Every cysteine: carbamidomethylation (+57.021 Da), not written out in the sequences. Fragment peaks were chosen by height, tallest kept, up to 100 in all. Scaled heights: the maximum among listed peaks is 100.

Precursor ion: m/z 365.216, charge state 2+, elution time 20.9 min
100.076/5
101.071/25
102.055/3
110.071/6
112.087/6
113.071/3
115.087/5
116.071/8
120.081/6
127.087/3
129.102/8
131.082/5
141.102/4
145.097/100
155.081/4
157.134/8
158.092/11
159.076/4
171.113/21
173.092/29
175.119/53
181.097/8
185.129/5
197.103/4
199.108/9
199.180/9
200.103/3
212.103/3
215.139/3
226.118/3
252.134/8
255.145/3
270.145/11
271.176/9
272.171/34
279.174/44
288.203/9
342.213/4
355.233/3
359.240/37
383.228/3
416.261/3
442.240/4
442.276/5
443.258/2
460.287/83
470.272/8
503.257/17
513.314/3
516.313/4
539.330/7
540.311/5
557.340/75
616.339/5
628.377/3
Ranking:
1. TAPTAIR (prob. 0.99)
Modified residues: none | Calculated monoisotopic mass: 728.4181 Da | Intensity explained: 74% | Backbone bonds with an ion: 6 of 6 | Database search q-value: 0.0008 | Peptide ends: one end was not made by the enzyme | Order not shown by the fragments: none
Assignments:
ion	m/z
R-NH3 immonium	112.087
a2	145.097
b2-H2O	155.081
int. AI-CO	157.134
y1-NH3	158.092
int. PT-CO	171.113
b2	173.092
y1	175.119
int. PT-H2O	181.097
int. AI	185.129
int. PT	199.108
b3-H2O	252.134
b3	270.145
y2-NH3	271.176
y5++	279.174
y2	288.203
y3-NH3	342.213
y3	359.240
int. PTAI	383.228
y4-H2O	442.276
y4-NH3	443.258
y4	460.287
y5-H2O	539.330
y5-NH3	540.311
y5	557.340
y6	628.377

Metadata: Sample species: Synechococcus elongatus PCC 7942 = FACHB-805. Sample conditions: strain: PCC 7942; material: isolated thylakoid membranes; genotype: wild type; medium: BG11; treatment: growth light (40 µmol photons m-2 s-1); time: 14 days. Peptides were generated by digestion with trypsin. Run on Q Exactive.